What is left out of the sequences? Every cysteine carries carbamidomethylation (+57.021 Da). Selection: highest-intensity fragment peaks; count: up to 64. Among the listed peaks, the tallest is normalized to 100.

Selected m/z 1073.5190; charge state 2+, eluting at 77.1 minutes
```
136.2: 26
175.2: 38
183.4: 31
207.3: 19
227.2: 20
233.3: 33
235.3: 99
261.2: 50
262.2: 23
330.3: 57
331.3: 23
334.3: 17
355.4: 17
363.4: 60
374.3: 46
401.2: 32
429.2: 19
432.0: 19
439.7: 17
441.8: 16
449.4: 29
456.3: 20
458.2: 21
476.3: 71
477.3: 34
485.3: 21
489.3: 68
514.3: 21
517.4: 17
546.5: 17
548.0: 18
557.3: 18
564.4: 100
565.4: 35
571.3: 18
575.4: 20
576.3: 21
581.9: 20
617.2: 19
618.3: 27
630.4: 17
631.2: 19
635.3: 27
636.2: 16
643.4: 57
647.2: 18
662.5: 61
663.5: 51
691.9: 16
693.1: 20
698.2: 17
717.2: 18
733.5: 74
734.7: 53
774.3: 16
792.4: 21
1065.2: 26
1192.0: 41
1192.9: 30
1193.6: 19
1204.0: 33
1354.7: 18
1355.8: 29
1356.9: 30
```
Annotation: y1 (175.2), a2 (207.3), b2 (235.3), b3 (334.3), y3 (363.4), b4 (449.4), y4 (476.3), b5 (564.4), b5 isotope (565.4), y5 (575.4), y6 (662.5), y7 (733.5), b7-NH3 (774.3), y11 (1192.0), y11 isotope (1192.9), y12 (1354.7)
First choice: YAVDDVQYTDEIASVLTSR as its M+1 isotope, 60% or YAVDDVQ[Deamidated]YTDEIASVLTSR, 30%
Organism: Mus musculus
Observed mass: 2145.023 Da (M+1 peak)

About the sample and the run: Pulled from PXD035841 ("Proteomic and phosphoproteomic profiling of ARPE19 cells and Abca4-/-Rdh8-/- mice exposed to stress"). The study covers Homo sapiens and Mus musculus. Sample details: genotype: Abca4-/-Rdh8-/- double knockout; material: retina. Proteins were digested with trypsin. MS instrument: Orbitrap Fusion Lumos | fragmentation: HCD. The fragment scans are low resolution (about ±0.5 m/z).